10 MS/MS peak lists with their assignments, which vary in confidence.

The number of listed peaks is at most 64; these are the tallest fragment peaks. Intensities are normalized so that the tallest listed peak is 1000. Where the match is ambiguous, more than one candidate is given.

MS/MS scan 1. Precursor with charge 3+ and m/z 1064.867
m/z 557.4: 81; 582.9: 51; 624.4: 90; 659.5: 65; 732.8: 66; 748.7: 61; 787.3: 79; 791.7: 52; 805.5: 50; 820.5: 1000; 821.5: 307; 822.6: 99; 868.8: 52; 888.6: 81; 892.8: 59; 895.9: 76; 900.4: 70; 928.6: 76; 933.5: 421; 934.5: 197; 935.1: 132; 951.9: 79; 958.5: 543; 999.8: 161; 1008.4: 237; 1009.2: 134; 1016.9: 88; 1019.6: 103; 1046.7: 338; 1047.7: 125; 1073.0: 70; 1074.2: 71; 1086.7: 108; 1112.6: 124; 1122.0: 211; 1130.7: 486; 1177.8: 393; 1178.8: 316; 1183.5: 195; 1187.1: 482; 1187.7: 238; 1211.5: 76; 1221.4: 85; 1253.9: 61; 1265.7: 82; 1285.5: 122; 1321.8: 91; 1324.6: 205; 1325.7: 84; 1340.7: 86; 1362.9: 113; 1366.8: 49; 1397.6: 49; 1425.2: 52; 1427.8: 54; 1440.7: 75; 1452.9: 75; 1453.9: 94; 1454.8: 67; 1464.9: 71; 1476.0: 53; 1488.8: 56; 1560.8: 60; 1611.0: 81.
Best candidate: MNIVNGGSHSDAPIAFQEFMILPVGATTFK
Est. probability: 90%
Peak annotations:
m/z 557.4: 81 "n/a"; 582.9: 51 "n/a"; 624.4: 90 "y6"; 659.5: 65 "n/a"; 732.8: 66 "b15^2"; 748.7: 61 "n/a"; 787.3: 79 "n/a"; 791.7: 52 "y14^2"; 805.5: 50 "n/a"; 820.5: 1000 "y8"; 821.5: 307 "y8 M+1"; 822.6: 99 "n/a"; 868.8: 52 "n/a"; 888.6: 81 "n/a"; 892.8: 59 "n/a"; 895.9: 76 "n/a"; 900.4: 70 "y16^2"; 928.6: 76 "n/a"; 933.5: 421 "y9"; 934.5: 197 "y9 M+1"; 935.1: 132 "b18^2"; 951.9: 79 "n/a"; 958.5: 543 "n/a"; 999.8: 161 "n/a"; 1008.4: 237 "b19^2"; 1009.2: 134 "n/a"; 1016.9: 88 "n/a"; 1019.6: 103 "n/a"; 1046.7: 338 "y10"; 1047.7: 125 "y10 M+1"; 1073.0: 70 "n/a"; 1074.2: 71 "b20^2"; 1086.7: 108 "n/a"; 1112.6: 124 "b11"; 1122.0: 211 "b21-18^2 or b21-17^2"; 1130.7: 486 "b21^2"; 1177.8: 393 "y11"; 1178.8: 316 "y11 M+1"; 1183.5: 195 "b12"; 1187.1: 482 "b22^2"; 1187.7: 238 "n/a"; 1211.5: 76 "n/a"; 1221.4: 85 "n/a"; 1253.9: 61 "n/a"; 1265.7: 82 "n/a"; 1285.5: 122 "b24^2"; 1321.8: 91 "n/a"; 1324.6: 205 "y12"; 1325.7: 84 "y12 M+1"; 1340.7: 86 "n/a"; 1362.9: 113 "n/a"; 1366.8: 49 "n/a"; 1397.6: 49 "n/a"; 1425.2: 52 "n/a"; 1427.8: 54 "n/a"; 1440.7: 75 "n/a"; 1452.9: 75 "n/a"; 1453.9: 94 "y13"; 1454.8: 67 "y13 M+1"; 1464.9: 71 "b15"; 1476.0: 53 "n/a"; 1488.8: 56 "n/a"; 1560.8: 60 "n/a"; 1611.0: 81 "n/a".

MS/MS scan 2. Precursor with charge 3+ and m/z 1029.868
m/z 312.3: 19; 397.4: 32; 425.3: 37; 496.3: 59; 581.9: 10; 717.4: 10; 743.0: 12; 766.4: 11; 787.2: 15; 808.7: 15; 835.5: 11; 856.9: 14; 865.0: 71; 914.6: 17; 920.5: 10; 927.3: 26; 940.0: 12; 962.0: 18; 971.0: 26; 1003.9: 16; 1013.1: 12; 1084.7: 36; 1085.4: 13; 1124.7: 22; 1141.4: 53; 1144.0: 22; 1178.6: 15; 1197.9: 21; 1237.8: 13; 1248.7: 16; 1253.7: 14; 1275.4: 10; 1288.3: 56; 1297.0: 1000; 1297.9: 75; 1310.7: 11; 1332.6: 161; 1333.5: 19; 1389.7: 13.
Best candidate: (+26)-LGDLAPTLLDLLNVEQPEDMTGESLIKH
Est. probability: 35%
Alternatives: other (confidence 65%)
Peak annotations:
m/z 312.3: 19 "n/a"; 397.4: 32 "y3"; 425.3: 37 "b4"; 496.3: 59 "b5"; 581.9: 10 "n/a"; 717.4: 10 "n/a"; 743.0: 12 "n/a"; 766.4: 11 "n/a"; 787.2: 15 "n/a"; 808.7: 15 "n/a"; 835.5: 11 "n/a"; 856.9: 14 "n/a"; 865.0: 71 "y23^3"; 914.6: 17 "n/a"; 920.5: 10 "n/a"; 927.3: 26 "n/a"; 940.0: 12 "n/a"; 962.0: 18 "n/a"; 971.0: 26 "n/a"; 1003.9: 16 "n/a"; 1013.1: 12 "n/a"; 1084.7: 36 "y19^2"; 1085.4: 13 "n/a"; 1124.7: 22 "n/a"; 1141.4: 53 "y20^2"; 1144.0: 22 "n/a"; 1178.6: 15 "n/a"; 1197.9: 21 "y21^2"; 1237.8: 13 "n/a"; 1248.7: 16 "n/a"; 1253.7: 14 "n/a"; 1275.4: 10 "n/a"; 1288.3: 56 "n/a"; 1297.0: 1000 "y23^2"; 1297.9: 75 "n/a"; 1310.7: 11 "n/a"; 1332.6: 161 "y24^2"; 1333.5: 19 "n/a"; 1389.7: 13 "n/a".

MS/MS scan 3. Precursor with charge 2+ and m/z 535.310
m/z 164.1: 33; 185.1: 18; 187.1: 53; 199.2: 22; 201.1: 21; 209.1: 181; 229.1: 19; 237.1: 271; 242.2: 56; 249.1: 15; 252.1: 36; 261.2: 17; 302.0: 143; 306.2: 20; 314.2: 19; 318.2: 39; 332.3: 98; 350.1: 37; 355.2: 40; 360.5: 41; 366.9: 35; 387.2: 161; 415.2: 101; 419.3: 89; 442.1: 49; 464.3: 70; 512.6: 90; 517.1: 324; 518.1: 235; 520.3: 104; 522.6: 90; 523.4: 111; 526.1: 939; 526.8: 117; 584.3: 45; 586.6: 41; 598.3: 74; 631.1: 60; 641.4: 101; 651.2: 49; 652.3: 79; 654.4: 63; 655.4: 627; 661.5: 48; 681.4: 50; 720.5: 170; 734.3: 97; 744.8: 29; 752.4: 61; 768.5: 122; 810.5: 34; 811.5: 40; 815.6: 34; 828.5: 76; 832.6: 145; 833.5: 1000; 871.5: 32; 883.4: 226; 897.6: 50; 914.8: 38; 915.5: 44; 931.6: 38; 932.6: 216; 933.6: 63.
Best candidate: HVLTSITYK(+8)
Est. probability: 99%
Peak annotations:
m/z 164.1: 33 "n/a"; 185.1: 18 "n/a"; 187.1: 53 "n/a"; 199.2: 22 "n/a"; 201.1: 21 "n/a"; 209.1: 181 "a2"; 229.1: 19 "n/a"; 237.1: 271 "b2"; 242.2: 56 "n/a"; 249.1: 15 "n/a"; 252.1: 36 "n/a"; 261.2: 17 "n/a"; 302.0: 143 "n/a"; 306.2: 20 "n/a"; 314.2: 19 "n/a"; 318.2: 39 "y2"; 332.3: 98 "b3-18"; 350.1: 37 "n/a"; 355.2: 40 "n/a"; 360.5: 41 "n/a"; 366.9: 35 "n/a"; 387.2: 161 "n/a"; 415.2: 101 "n/a"; 419.3: 89 "y3"; 442.1: 49 "n/a"; 464.3: 70 "n/a"; 512.6: 90 "n/a"; 517.1: 324 "n/a"; 518.1: 235 "n/a"; 520.3: 104 "b5-18"; 522.6: 90 "n/a"; 523.4: 111 "n/a"; 526.1: 939 "prec-18^2"; 526.8: 117 "n/a"; 584.3: 45 "n/a"; 586.6: 41 "n/a"; 598.3: 74 "n/a"; 631.1: 60 "n/a"; 641.4: 101 "n/a"; 651.2: 49 "n/a"; 652.3: 79 "n/a"; 654.4: 63 "n/a"; 655.4: 627 "n/a"; 661.5: 48 "n/a"; 681.4: 50 "n/a"; 720.5: 170 "y6"; 734.3: 97 "n/a"; 744.8: 29 "n/a"; 752.4: 61 "b7"; 768.5: 122 "n/a"; 810.5: 34 "n/a"; 811.5: 40 "n/a"; 815.6: 34 "y7-18"; 828.5: 76 "n/a"; 832.6: 145 "n/a"; 833.5: 1000 "y7"; 871.5: 32 "n/a"; 883.4: 226 "n/a"; 897.6: 50 "b8-18"; 914.8: 38 "n/a"; 915.5: 44 "n/a"; 931.6: 38 "n/a"; 932.6: 216 "y8"; 933.6: 63 "y8 M+1".

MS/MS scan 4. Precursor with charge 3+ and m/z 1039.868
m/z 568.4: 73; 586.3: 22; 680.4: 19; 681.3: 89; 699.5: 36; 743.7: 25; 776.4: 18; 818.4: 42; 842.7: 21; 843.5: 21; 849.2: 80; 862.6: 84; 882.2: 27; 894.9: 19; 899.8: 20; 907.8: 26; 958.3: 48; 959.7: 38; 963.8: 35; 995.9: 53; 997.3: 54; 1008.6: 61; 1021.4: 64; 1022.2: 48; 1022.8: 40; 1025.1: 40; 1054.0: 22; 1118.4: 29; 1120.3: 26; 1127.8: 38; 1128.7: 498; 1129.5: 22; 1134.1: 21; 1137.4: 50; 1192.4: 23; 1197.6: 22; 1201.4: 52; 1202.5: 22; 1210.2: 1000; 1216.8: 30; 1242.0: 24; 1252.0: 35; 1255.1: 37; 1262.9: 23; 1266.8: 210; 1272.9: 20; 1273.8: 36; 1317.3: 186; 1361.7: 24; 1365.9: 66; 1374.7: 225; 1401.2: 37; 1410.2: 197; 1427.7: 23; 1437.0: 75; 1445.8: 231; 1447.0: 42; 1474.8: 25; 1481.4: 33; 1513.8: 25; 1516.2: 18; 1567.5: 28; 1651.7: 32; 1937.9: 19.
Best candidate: (cam)-VAAADTIYPFTQAENVWLPNKNDIIEK
Est. probability: 35%
Alternatives: other (confidence 65%)
Peak annotations:
m/z 568.4: 73 "b6-18"; 586.3: 22 "b6"; 680.4: 19 "n/a"; 681.3: 89 "b7-18"; 699.5: 36 "b7"; 743.7: 25 "n/a"; 776.4: 18 "n/a"; 818.4: 42 "n/a"; 842.7: 21 "n/a"; 843.5: 21 "n/a"; 849.2: 80 "n/a"; 862.6: 84 "b8"; 882.2: 27 "n/a"; 894.9: 19 "n/a"; 899.8: 20 "n/a"; 907.8: 26 "n/a"; 958.3: 48 "n/a"; 959.7: 38 "n/a"; 963.8: 35 "n/a"; 995.9: 53 "n/a"; 997.3: 54 "n/a"; 1008.6: 61 "n/a"; 1021.4: 64 "n/a"; 1022.2: 48 "n/a"; 1022.8: 40 "n/a"; 1025.1: 40 "n/a"; 1054.0: 22 "n/a"; 1118.4: 29 "n/a"; 1120.3: 26 "n/a"; 1127.8: 38 "n/a"; 1128.7: 498 "y19^2"; 1129.5: 22 "n/a"; 1134.1: 21 "n/a"; 1137.4: 50 "n/a"; 1192.4: 23 "n/a"; 1197.6: 22 "n/a"; 1201.4: 52 "n/a"; 1202.5: 22 "n/a"; 1210.2: 1000 "y20^2"; 1216.8: 30 "n/a"; 1242.0: 24 "n/a"; 1252.0: 35 "n/a"; 1255.1: 37 "n/a"; 1262.9: 23 "n/a"; 1266.8: 210 "y21^2"; 1272.9: 20 "n/a"; 1273.8: 36 "n/a"; 1317.3: 186 "y22^2"; 1361.7: 24 "n/a"; 1365.9: 66 "n/a"; 1374.7: 225 "y23^2"; 1401.2: 37 "n/a"; 1410.2: 197 "y24^2"; 1427.7: 23 "n/a"; 1437.0: 75 "n/a"; 1445.8: 231 "y25^2"; 1447.0: 42 "n/a"; 1474.8: 25 "n/a"; 1481.4: 33 "y26^2"; 1513.8: 25 "n/a"; 1516.2: 18 "n/a"; 1567.5: 28 "n/a"; 1651.7: 32 "n/a"; 1937.9: 19 "n/a".

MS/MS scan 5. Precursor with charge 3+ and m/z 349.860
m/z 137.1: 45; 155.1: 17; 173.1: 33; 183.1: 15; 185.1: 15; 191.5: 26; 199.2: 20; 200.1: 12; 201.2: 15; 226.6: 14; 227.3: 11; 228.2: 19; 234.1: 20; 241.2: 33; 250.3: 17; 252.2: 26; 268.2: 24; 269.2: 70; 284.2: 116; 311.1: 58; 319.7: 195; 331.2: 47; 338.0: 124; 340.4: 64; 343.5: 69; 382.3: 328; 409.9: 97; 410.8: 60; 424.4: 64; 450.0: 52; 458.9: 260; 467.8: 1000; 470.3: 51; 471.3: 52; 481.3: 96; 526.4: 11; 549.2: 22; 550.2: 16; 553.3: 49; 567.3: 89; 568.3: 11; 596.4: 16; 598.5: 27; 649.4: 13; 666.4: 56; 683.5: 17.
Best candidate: INHSDVLNK(+8)
Est. probability: 99%
Peak annotations:
m/z 137.1: 45 "y1-18"; 155.1: 17 "n/a"; 173.1: 33 "n/a"; 183.1: 15 "n/a"; 185.1: 15 "n/a"; 191.5: 26 "n/a"; 199.2: 20 "n/a"; 200.1: 12 "n/a"; 201.2: 15 "n/a"; 226.6: 14 "n/a"; 227.3: 11 "n/a"; 228.2: 19 "n/a"; 234.1: 20 "n/a"; 241.2: 33 "y4^2"; 250.3: 17 "n/a"; 252.2: 26 "y2-17"; 268.2: 24 "n/a"; 269.2: 70 "y2"; 284.2: 116 "b5^2"; 311.1: 58 "n/a"; 319.7: 195 "n/a"; 331.2: 47 "n/a"; 338.0: 124 "n/a"; 340.4: 64 "n/a"; 343.5: 69 "n/a"; 382.3: 328 "y3"; 409.9: 97 "n/a"; 410.8: 60 "n/a"; 424.4: 64 "n/a"; 450.0: 52 "n/a"; 458.9: 260 "y8-18^2"; 467.8: 1000 "y8^2"; 470.3: 51 "n/a"; 471.3: 52 "n/a"; 481.3: 96 "y4"; 526.4: 11 "n/a"; 549.2: 22 "b5-18"; 550.2: 16 "n/a"; 553.3: 49 "n/a"; 567.3: 89 "b5"; 568.3: 11 "b5 M+1"; 596.4: 16 "n/a"; 598.5: 27 "n/a"; 649.4: 13 "n/a"; 666.4: 56 "b6"; 683.5: 17 "n/a".

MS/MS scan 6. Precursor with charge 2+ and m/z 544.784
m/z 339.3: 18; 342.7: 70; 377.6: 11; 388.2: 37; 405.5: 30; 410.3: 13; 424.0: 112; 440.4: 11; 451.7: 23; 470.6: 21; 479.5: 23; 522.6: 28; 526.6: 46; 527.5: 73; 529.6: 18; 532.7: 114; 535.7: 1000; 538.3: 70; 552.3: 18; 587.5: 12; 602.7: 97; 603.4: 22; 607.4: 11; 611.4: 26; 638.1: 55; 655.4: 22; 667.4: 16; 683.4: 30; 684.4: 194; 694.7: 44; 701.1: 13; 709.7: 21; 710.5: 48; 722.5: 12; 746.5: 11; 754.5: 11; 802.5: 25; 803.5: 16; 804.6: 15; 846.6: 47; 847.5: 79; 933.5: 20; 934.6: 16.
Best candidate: QIYPFNGNK(+8)
Est. probability: 99%
Peak annotations:
m/z 339.3: 18 "n/a"; 342.7: 70 "n/a"; 377.6: 11 "n/a"; 388.2: 37 "b3-17"; 405.5: 30 "n/a"; 410.3: 13 "n/a"; 424.0: 112 "n/a"; 440.4: 11 "n/a"; 451.7: 23 "n/a"; 470.6: 21 "n/a"; 479.5: 23 "n/a"; 522.6: 28 "n/a"; 526.6: 46 "n/a"; 527.5: 73 "n/a"; 529.6: 18 "n/a"; 532.7: 114 "n/a"; 535.7: 1000 "prec-18^2"; 538.3: 70 "n/a"; 552.3: 18 "n/a"; 587.5: 12 "n/a"; 602.7: 97 "n/a"; 603.4: 22 "n/a"; 607.4: 11 "n/a"; 611.4: 26 "n/a"; 638.1: 55 "n/a"; 655.4: 22 "n/a"; 667.4: 16 "n/a"; 683.4: 30 "n/a"; 684.4: 194 "y6"; 694.7: 44 "n/a"; 701.1: 13 "n/a"; 709.7: 21 "n/a"; 710.5: 48 "n/a"; 722.5: 12 "n/a"; 746.5: 11 "n/a"; 754.5: 11 "n/a"; 802.5: 25 "b7-18"; 803.5: 16 "n/a"; 804.6: 15 "n/a"; 846.6: 47 "n/a"; 847.5: 79 "y7"; 933.5: 20 "n/a"; 934.6: 16 "n/a".

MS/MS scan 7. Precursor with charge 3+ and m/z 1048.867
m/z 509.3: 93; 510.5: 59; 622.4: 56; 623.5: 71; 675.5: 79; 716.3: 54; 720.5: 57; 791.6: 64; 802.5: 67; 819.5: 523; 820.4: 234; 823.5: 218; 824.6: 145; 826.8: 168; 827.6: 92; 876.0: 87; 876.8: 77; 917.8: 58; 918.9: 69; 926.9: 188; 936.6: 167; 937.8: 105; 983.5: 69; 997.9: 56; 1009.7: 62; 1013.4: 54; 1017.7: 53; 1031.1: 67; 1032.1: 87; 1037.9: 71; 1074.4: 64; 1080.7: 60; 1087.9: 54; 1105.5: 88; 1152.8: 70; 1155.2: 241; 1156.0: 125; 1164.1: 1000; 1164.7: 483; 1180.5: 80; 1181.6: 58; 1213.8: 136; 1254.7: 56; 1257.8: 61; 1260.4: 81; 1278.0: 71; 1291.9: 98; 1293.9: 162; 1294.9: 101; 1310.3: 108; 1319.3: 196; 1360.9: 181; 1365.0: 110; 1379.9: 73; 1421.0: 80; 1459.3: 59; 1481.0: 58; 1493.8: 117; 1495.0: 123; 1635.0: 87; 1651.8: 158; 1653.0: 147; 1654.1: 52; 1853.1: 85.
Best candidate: DKANYQVPYTITVNGTSQN(deam)ILSNLTFNK
Est. probability: 70%
Alternatives: DKANYQVPYTITVN(deam)GTSQNILSNLTFNK (confidence 20%)
The site of the modification is ambiguous.
Peak annotations, taking the likeliest candidate:
m/z 509.3: 93 "y4"; 510.5: 59 "n/a"; 622.4: 56 "y5"; 623.5: 71 "n/a"; 675.5: 79 "n/a"; 716.3: 54 "n/a"; 720.5: 57 "b6"; 791.6: 64 "n/a"; 802.5: 67 "b7-17"; 819.5: 523 "b7"; 820.4: 234 "b7 M+1"; 823.5: 218 "y7"; 824.6: 145 "y7 M+1"; 826.8: 168 "y15^2"; 827.6: 92 "n/a"; 876.0: 87 "y16^2"; 876.8: 77 "n/a"; 917.8: 58 "n/a"; 918.9: 69 "n/a"; 926.9: 188 "y17^2 or b17^2"; 936.6: 167 "y8"; 937.8: 105 "y8 M+1"; 983.5: 69 "n/a"; 997.9: 56 "n/a"; 1009.7: 62 "n/a"; 1013.4: 54 "n/a"; 1017.7: 53 "n/a"; 1031.1: 67 "n/a"; 1032.1: 87 "n/a"; 1037.9: 71 "n/a"; 1074.4: 64 "n/a"; 1080.7: 60 "n/a"; 1087.9: 54 "n/a"; 1105.5: 88 "b20^2"; 1152.8: 70 "n/a"; 1155.2: 241 "n/a"; 1156.0: 125 "n/a"; 1164.1: 1000 "y21^2"; 1164.7: 483 "y10"; 1180.5: 80 "b10"; 1181.6: 58 "b10 M+1"; 1213.8: 136 "n/a"; 1254.7: 56 "n/a"; 1257.8: 61 "n/a"; 1260.4: 81 "n/a"; 1278.0: 71 "n/a"; 1291.9: 98 "n/a"; 1293.9: 162 "n/a"; 1294.9: 101 "n/a"; 1310.3: 108 "n/a"; 1319.3: 196 "n/a"; 1360.9: 181 "n/a"; 1365.0: 110 "n/a"; 1379.9: 73 "n/a"; 1421.0: 80 "n/a"; 1459.3: 59 "n/a"; 1481.0: 58 "n/a"; 1493.8: 117 "b13"; 1495.0: 123 "n/a"; 1635.0: 87 "n/a"; 1651.8: 158 "y15"; 1653.0: 147 "y15 M+1"; 1654.1: 52 "n/a"; 1853.1: 85 "n/a".

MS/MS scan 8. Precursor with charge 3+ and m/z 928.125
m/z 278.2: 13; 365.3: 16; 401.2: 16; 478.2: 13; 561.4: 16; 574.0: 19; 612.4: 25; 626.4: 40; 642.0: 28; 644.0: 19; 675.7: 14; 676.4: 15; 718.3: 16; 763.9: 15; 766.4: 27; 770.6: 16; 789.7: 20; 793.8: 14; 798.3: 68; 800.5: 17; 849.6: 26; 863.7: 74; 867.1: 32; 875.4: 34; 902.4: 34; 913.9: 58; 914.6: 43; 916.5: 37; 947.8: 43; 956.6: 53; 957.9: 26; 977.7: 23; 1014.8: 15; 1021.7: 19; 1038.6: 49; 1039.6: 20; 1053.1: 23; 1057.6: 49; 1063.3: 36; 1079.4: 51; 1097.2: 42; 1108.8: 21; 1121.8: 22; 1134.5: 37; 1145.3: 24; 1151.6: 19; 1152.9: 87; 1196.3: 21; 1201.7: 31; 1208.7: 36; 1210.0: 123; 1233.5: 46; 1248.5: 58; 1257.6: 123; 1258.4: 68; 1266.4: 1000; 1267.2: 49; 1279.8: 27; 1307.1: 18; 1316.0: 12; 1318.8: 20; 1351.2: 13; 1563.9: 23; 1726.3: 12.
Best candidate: GIGASLQHYNPLVDEMTSNEFNIPK(+8)
Est. probability: 90%
Peak annotations:
m/z 278.2: 13 "n/a"; 365.3: 16 "n/a"; 401.2: 16 "n/a"; 478.2: 13 "n/a"; 561.4: 16 "n/a"; 574.0: 19 "n/a"; 612.4: 25 "n/a"; 626.4: 40 "n/a"; 642.0: 28 "n/a"; 644.0: 19 "n/a"; 675.7: 14 "n/a"; 676.4: 15 "n/a"; 718.3: 16 "n/a"; 763.9: 15 "n/a"; 766.4: 27 "y13^2"; 770.6: 16 "n/a"; 789.7: 20 "n/a"; 793.8: 14 "n/a"; 798.3: 68 "n/a"; 800.5: 17 "n/a"; 849.6: 26 "n/a"; 863.7: 74 "b16^2"; 867.1: 32 "n/a"; 875.4: 34 "n/a"; 902.4: 34 "n/a"; 913.9: 58 "b17^2"; 914.6: 43 "n/a"; 916.5: 37 "n/a"; 947.8: 43 "n/a"; 956.6: 53 "y8"; 957.9: 26 "n/a"; 977.7: 23 "n/a"; 1014.8: 15 "n/a"; 1021.7: 19 "n/a"; 1038.6: 49 "n/a"; 1039.6: 20 "n/a"; 1053.1: 23 "n/a"; 1057.6: 49 "y9"; 1063.3: 36 "n/a"; 1079.4: 51 "n/a"; 1097.2: 42 "n/a"; 1108.8: 21 "n/a"; 1121.8: 22 "n/a"; 1134.5: 37 "n/a"; 1145.3: 24 "n/a"; 1151.6: 19 "n/a"; 1152.9: 87 "b21^2"; 1196.3: 21 "n/a"; 1201.7: 31 "n/a"; 1208.7: 36 "n/a"; 1210.0: 123 "b22^2"; 1233.5: 46 "n/a"; 1248.5: 58 "n/a"; 1257.6: 123 "b23-17^2 or b23-18^2"; 1258.4: 68 "n/a"; 1266.4: 1000 "b23^2"; 1267.2: 49 "n/a"; 1279.8: 27 "n/a"; 1307.1: 18 "n/a"; 1316.0: 12 "n/a"; 1318.8: 20 "n/a"; 1351.2: 13 "n/a"; 1563.9: 23 "n/a"; 1726.3: 12 "n/a".

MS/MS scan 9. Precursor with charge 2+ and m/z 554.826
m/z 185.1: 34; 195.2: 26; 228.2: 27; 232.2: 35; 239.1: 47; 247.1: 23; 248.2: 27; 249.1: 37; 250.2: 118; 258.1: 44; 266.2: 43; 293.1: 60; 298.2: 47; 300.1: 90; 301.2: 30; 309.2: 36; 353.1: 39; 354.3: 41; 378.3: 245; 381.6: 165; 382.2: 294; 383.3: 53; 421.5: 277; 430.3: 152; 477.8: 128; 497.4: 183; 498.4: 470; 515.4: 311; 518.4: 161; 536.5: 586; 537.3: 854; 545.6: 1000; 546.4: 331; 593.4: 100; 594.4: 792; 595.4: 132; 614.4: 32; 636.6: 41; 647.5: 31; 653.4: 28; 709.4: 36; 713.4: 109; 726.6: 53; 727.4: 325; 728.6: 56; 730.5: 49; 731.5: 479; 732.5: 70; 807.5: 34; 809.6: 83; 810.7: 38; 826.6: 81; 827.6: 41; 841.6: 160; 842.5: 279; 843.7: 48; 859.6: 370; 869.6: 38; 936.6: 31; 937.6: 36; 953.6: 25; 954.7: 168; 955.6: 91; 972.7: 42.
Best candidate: IK(+8)QHPDVQK(+8)
Est. probability: 99%
Peak annotations:
m/z 185.1: 34 "n/a"; 195.2: 26 "n/a"; 228.2: 27 "n/a"; 232.2: 35 "b2-18"; 239.1: 47 "n/a"; 247.1: 23 "n/a"; 248.2: 27 "n/a"; 249.1: 37 "n/a"; 250.2: 118 "b2"; 258.1: 44 "n/a"; 266.2: 43 "y2-17"; 293.1: 60 "n/a"; 298.2: 47 "n/a"; 300.1: 90 "n/a"; 301.2: 30 "n/a"; 309.2: 36 "n/a"; 353.1: 39 "n/a"; 354.3: 41 "n/a"; 378.3: 245 "b3"; 381.6: 165 "n/a"; 382.2: 294 "y3"; 383.3: 53 "y3 M+1"; 421.5: 277 "y7-18^2"; 430.3: 152 "y7^2"; 477.8: 128 "b8^2"; 497.4: 183 "y4 or b4-18"; 498.4: 470 "y8^2 or b4-17"; 515.4: 311 "b4"; 518.4: 161 "n/a"; 536.5: 586 "n/a"; 537.3: 854 "n/a"; 545.6: 1000 "prec-18^2"; 546.4: 331 "n/a"; 593.4: 100 "n/a"; 594.4: 792 "y5"; 595.4: 132 "n/a"; 614.4: 32 "n/a"; 636.6: 41 "n/a"; 647.5: 31 "n/a"; 653.4: 28 "n/a"; 709.4: 36 "b6-18"; 713.4: 109 "y6-18"; 726.6: 53 "n/a"; 727.4: 325 "b6"; 728.6: 56 "b6 M+1"; 730.5: 49 "n/a"; 731.5: 479 "y6"; 732.5: 70 "y6 M+1"; 807.5: 34 "n/a"; 809.6: 83 "n/a"; 810.7: 38 "n/a"; 826.6: 81 "b7"; 827.6: 41 "b7 M+1"; 841.6: 160 "n/a"; 842.5: 279 "y7-17"; 843.7: 48 "y7-17 M+1"; 859.6: 370 "y7"; 869.6: 38 "n/a"; 936.6: 31 "b8-18"; 937.6: 36 "n/a"; 953.6: 25 "n/a"; 954.7: 168 "b8"; 955.6: 91 "b8 M+1"; 972.7: 42 "n/a".

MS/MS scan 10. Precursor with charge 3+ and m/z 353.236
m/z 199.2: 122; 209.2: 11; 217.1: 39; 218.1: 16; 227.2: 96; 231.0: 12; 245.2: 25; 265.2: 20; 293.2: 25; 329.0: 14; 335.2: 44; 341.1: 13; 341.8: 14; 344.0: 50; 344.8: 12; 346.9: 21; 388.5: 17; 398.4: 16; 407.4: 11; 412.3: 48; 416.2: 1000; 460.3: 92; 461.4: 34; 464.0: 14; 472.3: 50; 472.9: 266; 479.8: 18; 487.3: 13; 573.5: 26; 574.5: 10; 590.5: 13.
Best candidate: ILIQEGIK(+8)K(+8)
Est. probability: 98%
Peak annotations:
m/z 199.2: 122 "a2"; 209.2: 11 "n/a"; 217.1: 39 "n/a"; 218.1: 16 "n/a"; 227.2: 96 "b2"; 231.0: 12 "n/a"; 245.2: 25 "n/a"; 265.2: 20 "n/a"; 293.2: 25 "n/a"; 329.0: 14 "n/a"; 335.2: 44 "n/a"; 341.1: 13 "n/a"; 341.8: 14 "n/a"; 344.0: 50 "n/a"; 344.8: 12 "n/a"; 346.9: 21 "n/a"; 388.5: 17 "n/a"; 398.4: 16 "n/a"; 407.4: 11 "n/a"; 412.3: 48 "n/a"; 416.2: 1000 "y7^2"; 460.3: 92 "n/a"; 461.4: 34 "n/a"; 464.0: 14 "n/a"; 472.3: 50 "n/a"; 472.9: 266 "y8^2"; 479.8: 18 "n/a"; 487.3: 13 "n/a"; 573.5: 26 "n/a"; 574.5: 10 "n/a"; 590.5: 13 "n/a".

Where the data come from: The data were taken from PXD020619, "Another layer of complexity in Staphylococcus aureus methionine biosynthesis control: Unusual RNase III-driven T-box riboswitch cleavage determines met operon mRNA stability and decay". Taxon: Staphylococcus aureus subsp. aureus str. Newman. Peptides were generated by digestion with trypsin. Fragment m/z values are accurate only to about 0.5.